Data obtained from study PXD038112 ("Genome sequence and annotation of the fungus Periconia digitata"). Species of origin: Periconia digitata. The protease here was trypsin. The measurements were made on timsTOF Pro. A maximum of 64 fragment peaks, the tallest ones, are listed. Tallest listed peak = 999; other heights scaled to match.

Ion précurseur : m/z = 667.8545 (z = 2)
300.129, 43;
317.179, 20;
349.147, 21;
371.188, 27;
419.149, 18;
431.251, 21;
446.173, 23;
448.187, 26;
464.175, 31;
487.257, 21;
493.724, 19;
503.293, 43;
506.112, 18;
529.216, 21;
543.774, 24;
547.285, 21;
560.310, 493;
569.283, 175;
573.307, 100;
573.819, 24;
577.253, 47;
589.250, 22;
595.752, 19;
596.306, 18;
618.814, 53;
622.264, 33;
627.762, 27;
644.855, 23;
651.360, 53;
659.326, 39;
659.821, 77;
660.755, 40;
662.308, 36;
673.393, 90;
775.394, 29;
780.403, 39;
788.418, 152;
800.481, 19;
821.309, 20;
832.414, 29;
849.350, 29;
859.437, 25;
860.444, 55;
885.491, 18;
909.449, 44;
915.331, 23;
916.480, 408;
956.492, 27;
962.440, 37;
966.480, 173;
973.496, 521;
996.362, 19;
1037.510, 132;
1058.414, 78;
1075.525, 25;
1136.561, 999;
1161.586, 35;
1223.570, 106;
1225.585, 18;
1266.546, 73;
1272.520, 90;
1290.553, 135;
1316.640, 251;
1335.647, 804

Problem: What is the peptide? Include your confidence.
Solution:
1. VVYGGADIGSQLR - very high, 99%

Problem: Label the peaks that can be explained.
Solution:
- y4, 503.293
- y5, 560.310
- y6, 673.393
- y7, 788.418
- y9, 916.480
- y10, 973.496
- y10²⁺, 487.257
- y11, 1136.561
- b6, 547.285
- b7, 662.308
- b8, 775.394
- b9, 832.414
- int. YGGA, 349.147

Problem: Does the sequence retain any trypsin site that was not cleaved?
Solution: Missed sites: 0.

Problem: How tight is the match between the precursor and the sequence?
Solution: That is an error of -3.4 ppm, since the calculated m/z is 667.8568.

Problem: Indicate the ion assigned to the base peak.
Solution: m/z 1136.561: y11, the last 11 residues (YGGADIGSQLR), charge 1+.

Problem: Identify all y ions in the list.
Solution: y4, y5, y6, y7, y9, y10 and y11.